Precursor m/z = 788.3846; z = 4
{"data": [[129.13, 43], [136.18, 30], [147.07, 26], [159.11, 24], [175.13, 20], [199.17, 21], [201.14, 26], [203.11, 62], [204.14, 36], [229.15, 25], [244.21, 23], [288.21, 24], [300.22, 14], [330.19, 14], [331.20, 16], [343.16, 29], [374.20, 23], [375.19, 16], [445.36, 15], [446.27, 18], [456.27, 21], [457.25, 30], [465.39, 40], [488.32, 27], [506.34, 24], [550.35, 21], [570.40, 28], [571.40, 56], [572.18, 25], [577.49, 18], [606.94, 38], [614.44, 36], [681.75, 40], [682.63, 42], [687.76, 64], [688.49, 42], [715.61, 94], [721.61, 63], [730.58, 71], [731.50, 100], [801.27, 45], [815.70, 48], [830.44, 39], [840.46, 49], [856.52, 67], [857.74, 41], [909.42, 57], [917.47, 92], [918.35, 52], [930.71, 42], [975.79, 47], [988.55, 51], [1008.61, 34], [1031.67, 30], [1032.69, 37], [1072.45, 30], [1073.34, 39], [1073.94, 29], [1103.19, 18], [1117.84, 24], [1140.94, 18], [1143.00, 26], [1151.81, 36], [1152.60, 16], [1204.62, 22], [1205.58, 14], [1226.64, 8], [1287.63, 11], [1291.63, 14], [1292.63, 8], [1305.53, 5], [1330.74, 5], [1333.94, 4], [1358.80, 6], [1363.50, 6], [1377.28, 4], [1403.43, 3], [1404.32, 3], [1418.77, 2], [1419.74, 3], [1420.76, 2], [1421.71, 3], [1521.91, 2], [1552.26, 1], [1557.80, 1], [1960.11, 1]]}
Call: CQHSLDGVTFSLDPTESESSIAELKSLQ(+0.98)K
Certainty: probable
Modified residues: deamidation on Q28
Precursor error: +0.6 ppm
Explained intensity: 24%
Source protein: Dystonin (Dst, Q91ZU6)
Protein positions: 4905-4933
Taxon: Mus musculus
Observed mass: 3149.509 Da
Order not shown by the fragments: C1-S4, D6-V8, T9-F10, L12-D13, P14-T15, E16-S17, S19-I21, A22-Q28
Assignments: [(129.13, "y_1-H2O"), (147.07, "y_1"), (456.27, "b_4"), (688.49, "y_19+++"), (801.27, "b_15++"), (840.46, "b_8"), (909.42, "b_17++"), (917.47, "y_8"), (918.35, "y_8 iso1"), (988.55, "y_18++"), (1008.61, "b_19-H2O++"), (1117.84, "y_10 or b_21++"), (1204.62, "y_11"), (1291.63, "y_24++"), (1333.94, "y_12"), (1403.43, "b_13"), (1404.32, "b_13 iso1")]

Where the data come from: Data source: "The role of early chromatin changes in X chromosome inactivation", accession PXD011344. organism=Mus musculus. The sample: strain: TX1072 female embryonic stem cell line or derived clone; material: embryonic stem cell nuclear extract; extract: anti-FLAG immunoprecipitation, on-bead digest. The protease used was trypsin. Mass spectrometer: Orbitrap Fusion. Fragmentation method: HCD. Low-resolution MS/MS; allow 0.5 m/z on fragment masses.